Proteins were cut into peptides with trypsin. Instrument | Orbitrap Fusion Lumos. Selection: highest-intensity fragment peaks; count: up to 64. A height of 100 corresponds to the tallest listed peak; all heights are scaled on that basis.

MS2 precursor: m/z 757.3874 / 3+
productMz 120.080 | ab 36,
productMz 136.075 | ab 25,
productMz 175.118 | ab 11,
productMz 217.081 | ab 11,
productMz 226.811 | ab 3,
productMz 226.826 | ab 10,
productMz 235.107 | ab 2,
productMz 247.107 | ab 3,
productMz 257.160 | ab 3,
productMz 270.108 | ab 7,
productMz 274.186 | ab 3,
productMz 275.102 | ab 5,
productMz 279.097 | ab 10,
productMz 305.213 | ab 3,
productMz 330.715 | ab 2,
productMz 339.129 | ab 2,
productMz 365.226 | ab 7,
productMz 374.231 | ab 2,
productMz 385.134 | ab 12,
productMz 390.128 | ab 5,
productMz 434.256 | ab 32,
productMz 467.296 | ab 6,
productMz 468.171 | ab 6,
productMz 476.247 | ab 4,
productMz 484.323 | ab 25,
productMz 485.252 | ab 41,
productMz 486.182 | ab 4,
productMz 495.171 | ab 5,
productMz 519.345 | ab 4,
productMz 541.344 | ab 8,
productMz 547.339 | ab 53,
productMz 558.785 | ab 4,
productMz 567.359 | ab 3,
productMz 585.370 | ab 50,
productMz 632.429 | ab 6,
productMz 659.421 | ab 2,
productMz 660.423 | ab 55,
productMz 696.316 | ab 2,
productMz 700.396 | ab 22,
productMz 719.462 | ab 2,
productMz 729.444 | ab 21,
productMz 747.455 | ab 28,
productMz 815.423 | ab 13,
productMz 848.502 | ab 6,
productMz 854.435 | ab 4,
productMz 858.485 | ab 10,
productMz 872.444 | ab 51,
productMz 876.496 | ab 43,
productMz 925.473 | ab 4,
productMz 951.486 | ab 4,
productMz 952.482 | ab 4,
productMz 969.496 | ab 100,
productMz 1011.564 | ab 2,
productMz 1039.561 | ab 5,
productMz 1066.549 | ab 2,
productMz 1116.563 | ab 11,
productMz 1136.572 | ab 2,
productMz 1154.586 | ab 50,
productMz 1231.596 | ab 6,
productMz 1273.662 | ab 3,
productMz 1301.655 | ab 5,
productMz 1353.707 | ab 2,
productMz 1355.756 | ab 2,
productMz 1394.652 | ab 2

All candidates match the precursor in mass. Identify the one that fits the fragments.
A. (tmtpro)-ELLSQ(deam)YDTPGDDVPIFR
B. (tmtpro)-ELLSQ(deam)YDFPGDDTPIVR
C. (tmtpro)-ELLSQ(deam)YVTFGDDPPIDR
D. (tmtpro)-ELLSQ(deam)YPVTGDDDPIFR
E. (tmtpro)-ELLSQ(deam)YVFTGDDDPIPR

Chosen: B ((tmtpro)-ELLSQ(deam)YDFPGDDTPIVR).

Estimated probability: 0.99
Peak identities:
- 969.496: y9
- 660.423: b3
- 547.339: b2
- 872.444: y8
- 1154.586: b7
- 585.370: y5
- 876.496: b5
- 485.252: y9²⁺
- 120.080: Imm-F
- 434.256: b1
- 747.455: b4
- 136.075: Imm-Y
- 484.323: y4
- 700.396: y6
- 729.444: b4-H2O
- 815.423: y7
- 385.134: PGDD internal
- 217.081: SQ(deam) internal
- 175.118: y1
- 1116.563: y10
- 858.485: b5-H2O
- 279.097: YD internal
- 270.108: PGD internal
- 467.296: y4-NH3
- 632.429: a3
- 848.502: a5
- 1231.596: y11
- 495.171: SQ(deam)YD internal
- 1301.655: b8
- 1039.561: b6
- 519.345: a2
- 952.482: y9-H2O isotope
- 486.182: PGDDT internal
- 476.247: y9-H2O²⁺
- 558.785: y10²⁺
- 951.486: y9-H2O
- 854.435: y8-H2O
- 1273.662: a8
- 257.160: y2-NH3
- 305.213: intact tag
- 274.186: y2
- 567.359: y5-H2O
- 1136.572: b7-H2O
- 719.462: a4
- 1394.652: y12
- 1011.564: a6